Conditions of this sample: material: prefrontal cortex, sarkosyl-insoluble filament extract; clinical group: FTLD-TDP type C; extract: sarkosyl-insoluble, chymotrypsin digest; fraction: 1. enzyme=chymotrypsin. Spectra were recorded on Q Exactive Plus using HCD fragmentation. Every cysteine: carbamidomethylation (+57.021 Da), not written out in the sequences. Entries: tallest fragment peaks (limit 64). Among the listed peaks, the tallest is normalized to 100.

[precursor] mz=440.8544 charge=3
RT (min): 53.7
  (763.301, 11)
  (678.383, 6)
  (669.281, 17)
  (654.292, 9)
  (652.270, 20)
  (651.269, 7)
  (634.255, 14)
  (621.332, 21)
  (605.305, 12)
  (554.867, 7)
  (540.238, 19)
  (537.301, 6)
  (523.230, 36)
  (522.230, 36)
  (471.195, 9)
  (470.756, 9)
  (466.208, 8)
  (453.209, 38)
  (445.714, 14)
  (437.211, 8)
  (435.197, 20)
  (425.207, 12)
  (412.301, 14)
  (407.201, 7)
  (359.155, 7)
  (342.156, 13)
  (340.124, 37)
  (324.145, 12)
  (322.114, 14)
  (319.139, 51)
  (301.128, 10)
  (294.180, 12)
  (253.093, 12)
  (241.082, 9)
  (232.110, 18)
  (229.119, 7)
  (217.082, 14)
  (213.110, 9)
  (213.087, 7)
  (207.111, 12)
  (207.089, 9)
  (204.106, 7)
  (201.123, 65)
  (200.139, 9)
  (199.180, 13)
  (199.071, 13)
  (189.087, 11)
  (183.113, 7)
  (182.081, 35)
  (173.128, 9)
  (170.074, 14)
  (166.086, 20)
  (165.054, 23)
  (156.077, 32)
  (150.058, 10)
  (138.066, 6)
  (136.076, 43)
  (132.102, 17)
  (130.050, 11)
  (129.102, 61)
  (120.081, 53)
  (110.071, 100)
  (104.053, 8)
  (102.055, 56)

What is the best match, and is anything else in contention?
HDSISEEGFHY (0.99)

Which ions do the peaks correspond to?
{"y1": 182.081, "y2": 319.139, "y3": 466.208, "y4": 523.230, "y5": 652.270, "b2": 253.093, "b3": 340.124, "b4": 453.209, "b5": 540.238, "b6": 669.281, "y2-H2O": 301.128, "y5-H2O": 634.255, "y6-H2O": 763.301, "b3-H2O": 322.114, "b4-H2O": 435.197, "b5-H2O": 522.230, "b6-H2O": 651.269, "int SI-CO": 173.128, "int SI-H2O": 183.113, "int SE-CO": 189.087, "int SE-H2O": 199.071, "int SI": 201.123, "int SE": 217.082, "int GFH": 342.156, "int EGFH": 471.195, "imm(E)": 102.055, "imm(H)": 110.071, "imm(F)": 120.081, "imm(Y)": 136.076}

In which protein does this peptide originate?
Calcium/calmodulin-dependent protein kinase type II subunit beta (CAMK2B, Q13554), residues 77 to 87; it is shared, with other genes numbering 2.

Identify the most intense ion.
m/z 110.071 = imm(H); the immonium ion of histidine.

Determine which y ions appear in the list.
y1, y2, y3, y4 and y5.

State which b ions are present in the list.
b2, b3, b4, b5 and b6.